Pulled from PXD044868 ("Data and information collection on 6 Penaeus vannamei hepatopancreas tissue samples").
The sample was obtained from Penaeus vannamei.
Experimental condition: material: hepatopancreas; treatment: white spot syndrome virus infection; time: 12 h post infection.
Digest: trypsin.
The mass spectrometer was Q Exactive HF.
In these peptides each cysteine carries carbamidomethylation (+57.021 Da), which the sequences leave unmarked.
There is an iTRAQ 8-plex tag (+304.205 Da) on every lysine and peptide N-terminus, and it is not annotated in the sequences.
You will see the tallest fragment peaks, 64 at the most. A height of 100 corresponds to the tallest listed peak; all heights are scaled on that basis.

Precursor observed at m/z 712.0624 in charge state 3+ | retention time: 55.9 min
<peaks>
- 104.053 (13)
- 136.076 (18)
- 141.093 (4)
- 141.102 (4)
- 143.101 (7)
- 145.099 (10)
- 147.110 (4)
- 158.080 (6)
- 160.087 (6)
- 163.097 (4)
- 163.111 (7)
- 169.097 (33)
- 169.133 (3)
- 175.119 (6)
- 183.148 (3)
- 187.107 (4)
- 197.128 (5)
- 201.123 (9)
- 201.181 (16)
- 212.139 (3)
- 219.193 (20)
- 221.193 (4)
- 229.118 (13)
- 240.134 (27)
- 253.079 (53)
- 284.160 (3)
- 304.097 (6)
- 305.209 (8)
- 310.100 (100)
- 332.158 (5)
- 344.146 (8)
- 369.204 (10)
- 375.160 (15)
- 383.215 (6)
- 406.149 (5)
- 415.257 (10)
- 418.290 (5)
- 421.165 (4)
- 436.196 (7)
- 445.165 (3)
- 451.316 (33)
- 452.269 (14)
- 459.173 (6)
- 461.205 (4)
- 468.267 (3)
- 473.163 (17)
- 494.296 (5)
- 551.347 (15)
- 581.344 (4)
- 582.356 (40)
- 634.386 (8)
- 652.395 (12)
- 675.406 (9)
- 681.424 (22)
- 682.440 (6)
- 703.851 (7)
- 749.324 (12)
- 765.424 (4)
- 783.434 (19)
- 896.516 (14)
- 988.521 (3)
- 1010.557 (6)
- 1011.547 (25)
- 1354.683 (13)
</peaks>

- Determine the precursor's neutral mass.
  M = (m/z − 1.00728) × 3 = 2133.165 Da.

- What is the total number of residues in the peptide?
  Number of residues: 13.

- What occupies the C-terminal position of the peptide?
  K, lysine.

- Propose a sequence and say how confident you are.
    FVTMIDIDDVVMK: confident

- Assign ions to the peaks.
  y1+ = 451.316; y2+ = 582.356; y3+ = 681.424; b2+ = 551.347; b3+ = 652.395; b4+ = 783.434; b5+ = 896.516; b6+ = 1011.547; b9+ = 1354.683; b3-H2O+ = 634.386; b4-H2O+ = 765.424; int. DID = 344.146; int. DIDD = 459.173; int. TMID = 461.205; imm(M) = 104.053; whole tag = 305.209

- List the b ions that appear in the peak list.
  b2, b3, b4, b5, b6 and b9.